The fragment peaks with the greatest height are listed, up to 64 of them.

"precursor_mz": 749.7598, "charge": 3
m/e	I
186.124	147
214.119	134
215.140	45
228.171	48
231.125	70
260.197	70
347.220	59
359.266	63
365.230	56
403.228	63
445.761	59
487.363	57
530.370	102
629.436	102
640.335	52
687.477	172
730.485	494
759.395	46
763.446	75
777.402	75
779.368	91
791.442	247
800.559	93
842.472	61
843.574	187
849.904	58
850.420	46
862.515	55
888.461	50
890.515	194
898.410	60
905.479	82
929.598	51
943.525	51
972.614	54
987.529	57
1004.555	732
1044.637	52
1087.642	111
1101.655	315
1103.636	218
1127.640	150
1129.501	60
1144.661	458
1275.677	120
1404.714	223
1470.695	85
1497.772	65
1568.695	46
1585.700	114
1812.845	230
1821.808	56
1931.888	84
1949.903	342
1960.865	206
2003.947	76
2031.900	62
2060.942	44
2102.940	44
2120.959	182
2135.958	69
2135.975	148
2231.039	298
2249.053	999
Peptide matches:
1. VKHPSEIVNVGDEITVK[+43.0058]VLK, 0.90
Share of listed intensity explained: 48%; Cleavages seen: 14 of 19; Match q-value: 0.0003; Source protein: 30S ribosomal protein S1 (rpsA, A0A144M1H7); Protein positions: 228-247; Taxon: Enterobacter cloacae; Observed mass: 2246.258 Da; Order not fixed by the main ion series: V1-K2, P4-I7, L19-K20
Fragment assignments: 260.197 [y2 +LK] | 359.266 [y3 +V] | 530.370 [y4 +K[+43.0058]] | 629.436 [y5 +V] | 730.485 [y6 +T] | 843.574 [y7 +I] | 972.614 [y8 +E] | 1087.642 [y9 +D] | 1144.661 [y10 +G] | 228.171 [b2 +VK] | 365.230 [b3 +H] | 791.442 [b7] | 890.515 [b8 +V] | 445.761 [b8++] | 1004.555 [b9 +N] | 1103.636 [b10 +V] | 1275.677 [b12 +GD] | 1404.714 [b13 +E] | 759.395 [b14++ +I] | 1127.640 [y10-NH3] | 347.220 [b3-H2O] | 987.529 [b9-NH3] | 763.446 [a7] | 862.515 [a8] | 186.124 [int VN-CO] | 214.119 [int VN] | 215.140 [int IT] | 640.335 [int PSEIVN]

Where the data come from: The sample was obtained from Enterobacter cloacae. The sample: strain: ATCC 23355; material: cell lysate; extract: streptavidin enrichment of click-labelled proteins. Digestion enzyme: trypsin. The instrument was Q Exactive Plus. Fragments with a clear isotope pattern were recalculated as singly charged ions.